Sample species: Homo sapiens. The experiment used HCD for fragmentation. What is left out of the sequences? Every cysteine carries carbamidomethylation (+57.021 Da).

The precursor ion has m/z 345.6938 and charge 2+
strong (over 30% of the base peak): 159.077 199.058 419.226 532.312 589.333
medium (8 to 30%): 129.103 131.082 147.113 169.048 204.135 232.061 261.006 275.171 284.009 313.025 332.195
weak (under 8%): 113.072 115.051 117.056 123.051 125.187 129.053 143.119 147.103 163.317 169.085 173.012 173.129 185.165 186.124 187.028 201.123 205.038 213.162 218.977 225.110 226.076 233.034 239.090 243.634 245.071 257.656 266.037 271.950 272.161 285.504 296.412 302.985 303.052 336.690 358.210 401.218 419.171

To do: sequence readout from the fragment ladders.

With m/z 345.6938 and charge 2+, the precursor has a neutral mass of 689.373 Da.

y-ion series, C-terminus onward, starting at 19.018 (water plus a proton):
y1 147.113: +128.095 = K
y2 204.135: +57.022 = G
y3 275.171: +71.036 = A
y4 332.195: +57.024 = G
y5 419.226: +87.031 = S
y6 532.312: +113.086 = L/I
y7 589.333: +57.021 = G
From the last y ion up to MH+: 101.05 = T

b series, N-terminal end first, starting from the mass of a proton (1.007):
b2 159.077: +158.070 = a gap consistent with A + S, or G + T
b3 272.161: +113.084 = L/I

With a calculated mass of 689.371 Da, TGLSGAGK is the matched peptide. The steps do not tell L from I, so the letters chosen there are not shown by the ladders.

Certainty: confident, 99%
Fragment annotation: 419.226 -> y(5); 589.333 -> y(7); 532.312 -> y(6); 159.077 -> b(2); 332.195 -> y(4); 204.135 -> y(2); 131.082 -> a(2); 275.171 -> y(3); 129.103 -> y(1)-H2O; 147.113 -> y(1); 186.124 -> y(2)-H2O; 272.161 -> b(3); 336.690 -> precursor-H2O^2; 401.218 -> y(5)-H2O; 173.129 -> int. LS-CO; 201.123 -> int. LS; 257.656 -> y(6)-H2O^2